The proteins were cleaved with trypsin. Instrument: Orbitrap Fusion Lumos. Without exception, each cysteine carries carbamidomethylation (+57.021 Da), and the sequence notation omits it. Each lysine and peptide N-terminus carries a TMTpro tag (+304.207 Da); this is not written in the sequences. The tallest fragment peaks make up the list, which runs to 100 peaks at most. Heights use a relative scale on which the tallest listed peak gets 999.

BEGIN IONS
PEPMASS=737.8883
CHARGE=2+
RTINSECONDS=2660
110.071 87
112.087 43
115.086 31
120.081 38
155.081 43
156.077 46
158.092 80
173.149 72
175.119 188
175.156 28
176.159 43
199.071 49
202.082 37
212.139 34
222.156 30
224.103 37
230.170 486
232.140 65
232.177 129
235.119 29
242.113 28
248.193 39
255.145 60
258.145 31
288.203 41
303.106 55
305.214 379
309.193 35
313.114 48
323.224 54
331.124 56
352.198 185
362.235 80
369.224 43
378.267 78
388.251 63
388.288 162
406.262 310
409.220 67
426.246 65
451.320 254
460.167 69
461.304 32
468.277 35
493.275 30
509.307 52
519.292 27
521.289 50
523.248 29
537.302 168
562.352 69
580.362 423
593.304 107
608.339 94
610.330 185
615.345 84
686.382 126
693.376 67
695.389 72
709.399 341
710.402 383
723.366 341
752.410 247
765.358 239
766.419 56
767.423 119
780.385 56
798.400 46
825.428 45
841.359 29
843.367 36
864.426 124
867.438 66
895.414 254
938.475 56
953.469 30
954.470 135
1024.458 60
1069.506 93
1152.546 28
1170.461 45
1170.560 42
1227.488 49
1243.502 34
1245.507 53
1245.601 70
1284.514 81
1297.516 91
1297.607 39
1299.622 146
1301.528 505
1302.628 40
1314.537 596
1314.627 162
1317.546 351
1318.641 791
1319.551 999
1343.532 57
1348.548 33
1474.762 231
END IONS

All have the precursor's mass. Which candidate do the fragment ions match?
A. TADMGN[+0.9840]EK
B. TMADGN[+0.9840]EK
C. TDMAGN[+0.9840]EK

Choice B, TMADGN[+0.9840]EK.

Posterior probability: 0.99
Fragment ions: tag ion 305.214, a1 378.267, b1 406.262, y1 451.320, a2 509.307, b2-H2O 519.292, b2 537.302, y2-H2O 562.352, y2 580.362, b3 608.339, y3 695.389, b4 723.366, y4 752.410, b5 780.385, y5 867.438, b6 895.414, y6 938.475, b7 1024.458, y7 1069.506, precursor 1474.762